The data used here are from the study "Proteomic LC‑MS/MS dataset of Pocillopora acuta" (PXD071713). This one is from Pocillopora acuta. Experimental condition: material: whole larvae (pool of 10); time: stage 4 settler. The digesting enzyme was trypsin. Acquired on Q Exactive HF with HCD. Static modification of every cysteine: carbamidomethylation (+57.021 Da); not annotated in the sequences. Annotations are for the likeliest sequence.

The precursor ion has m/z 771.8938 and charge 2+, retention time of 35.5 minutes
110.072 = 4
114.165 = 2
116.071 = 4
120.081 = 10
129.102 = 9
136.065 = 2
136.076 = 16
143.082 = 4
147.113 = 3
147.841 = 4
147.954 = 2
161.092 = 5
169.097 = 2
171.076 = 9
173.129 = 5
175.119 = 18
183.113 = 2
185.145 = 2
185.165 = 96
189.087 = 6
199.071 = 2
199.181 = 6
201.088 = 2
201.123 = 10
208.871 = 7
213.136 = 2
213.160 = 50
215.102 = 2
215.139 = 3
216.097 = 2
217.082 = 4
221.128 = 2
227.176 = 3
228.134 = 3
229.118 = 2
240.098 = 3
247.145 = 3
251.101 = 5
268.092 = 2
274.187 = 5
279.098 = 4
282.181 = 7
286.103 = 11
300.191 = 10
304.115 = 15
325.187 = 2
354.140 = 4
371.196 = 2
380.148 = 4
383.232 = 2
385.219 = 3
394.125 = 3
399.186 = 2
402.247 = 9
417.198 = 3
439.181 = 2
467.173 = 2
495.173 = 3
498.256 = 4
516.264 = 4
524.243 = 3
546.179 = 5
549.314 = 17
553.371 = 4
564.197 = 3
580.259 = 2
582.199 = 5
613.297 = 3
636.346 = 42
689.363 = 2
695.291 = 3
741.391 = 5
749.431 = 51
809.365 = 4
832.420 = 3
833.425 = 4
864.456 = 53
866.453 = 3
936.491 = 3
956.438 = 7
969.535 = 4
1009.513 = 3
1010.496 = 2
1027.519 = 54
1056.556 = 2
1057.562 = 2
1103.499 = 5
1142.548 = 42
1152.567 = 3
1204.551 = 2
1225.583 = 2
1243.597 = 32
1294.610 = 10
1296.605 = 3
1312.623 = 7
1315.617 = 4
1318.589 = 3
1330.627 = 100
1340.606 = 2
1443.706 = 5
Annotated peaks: y1 +R = 175.119 | y2 +V = 274.187 | y3 +Q = 402.247 | y4 +F = 549.314 | y5 +S = 636.346 | y6 +L = 749.431 | y7 +D = 864.456 | y8 +Y = 1027.519 | y9 +D = 1142.548 | y10 +T = 1243.597 | y11 +S = 1330.627 | y12 +L = 1443.706 | b2 +VL = 213.160 | b3 +S = 300.191 | b5 +TD = 516.264 | y3-NH3 = 385.219 | y8-H2O = 1009.513 | y8-NH3 = 1010.496 | y10-H2O = 1225.583 | y10-H2O²⁺ = 613.297 | y11-H2O = 1312.623 | b3-H2O = 282.181 | b4-H2O = 383.232 | b5-H2O = 498.256 | a2 = 185.165 | int ST-CO = 161.092 | int ST-H2O = 171.076 | int LS-CO = 173.129 | int LS-H2O = 183.113 | int ST = 189.087 | int TD-H2O = 199.071 | int LS = 201.123 | int TD = 217.082 | int QV = 228.134 | int DL = 229.118 | int DY-CO = 251.101 | int DY = 279.098 | int STD-H2O = 286.103 | int STD = 304.115 | int TDY = 380.148 | int DYD = 394.125 | int LSTD = 417.198 | int STDY = 467.173 | int TDYD = 495.173 | F immonium = 120.081 | Y immonium = 136.076
Match: VLSTDYDLSFQVR
Confidence in the match: 99%
Other candidates: none
Chemical formula: C69H107N17O23; Theoretical neutral mass: 1541.7726 Da; Precursor mass error: +0.3 ppm; Explained intensity: 80%; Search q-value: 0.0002; Measured neutral mass: 1541.773 Da